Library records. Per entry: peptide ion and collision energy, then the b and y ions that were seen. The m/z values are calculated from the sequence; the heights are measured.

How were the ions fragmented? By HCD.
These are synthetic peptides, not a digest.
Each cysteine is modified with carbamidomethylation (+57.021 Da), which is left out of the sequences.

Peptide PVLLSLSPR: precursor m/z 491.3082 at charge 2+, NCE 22
175.119 1 [y1]
197.128 100 [b2]
272.172 7 [y2]
310.213 62 [b3]
336.706 1 [y6(2+)]
359.204 19 [y3]
393.248 4 [y7(2+)]
423.297 30 [b4]
442.782 2 [y8(2+)]
472.288 20 [y4]
510.329 11 [b5]
559.320 66 [y5]
623.413 4 [b6]
672.404 46 [y6]
710.445 2 [b7]
785.488 86 [y7]
884.556 8 [y8]

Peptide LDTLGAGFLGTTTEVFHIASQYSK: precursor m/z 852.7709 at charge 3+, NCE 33
147.113 59 [y1]
199.108 19 [y3(2+)]
229.118 79 [b2]
234.145 29 [y2]
330.166 100 [b3]
590.311 17 [y10(2+)]
612.299 42 [y5]
683.336 55 [y6]
775.398 16 [b8]
796.420 49 [y7]
834.915 60 [y15(2+)]
891.457 63 [y16(2+)]
933.479 63 [y8]
993.502 42 [y18(2+)]
1057.531 50 [y20(2+)]
1080.547 55 [y9]
1080.552 55 [b21(2+)]
1179.616 36 [y10]
1308.658 22 [y11]
1409.706 25 [y12]
1510.754 26 [y13]
1668.823 30 [y15]

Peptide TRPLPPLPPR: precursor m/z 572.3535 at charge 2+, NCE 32
175.119 25 [y1]
258.156 38 [b2]
283.176 4 [b5(2+)]
331.703 5 [b6(2+)]
338.711 19 [y6(2+)]
369.224 6 [y3]
468.293 5 [b4]
676.414 25 [y6]
775.482 30 [b7]
886.551 100 [y8]

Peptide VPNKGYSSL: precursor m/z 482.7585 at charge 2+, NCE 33
132.102 25 [y1]
197.128 5 [b2]
219.134 27 [y2]
220.137 1 [b4(2+)]
306.166 4 [y3]
311.171 1 [b3]
433.224 100 [y8(2+)]
439.266 2 [b4]
526.251 1 [y5]
654.346 13 [y6]
659.351 3 [b6]
746.383 6 [b7]
768.389 33 [y7]
833.415 4 [b8]
865.441 44 [y8]

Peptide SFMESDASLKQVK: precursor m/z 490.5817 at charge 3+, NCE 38
147.113 100 [y1]
246.181 31 [y2]
351.729 16 [y6(2+)]
374.240 37 [y3]
387.248 41 [y7(2+)]
444.761 14 [y8(2+)]
488.277 37 [y9(2+)]
502.335 57 [y4]
552.798 19 [y10(2+)]
615.419 28 [y5]
702.451 43 [y6]
773.488 25 [y7]
888.515 22 [y8]
975.547 38 [y9]
1104.589 12 [y10]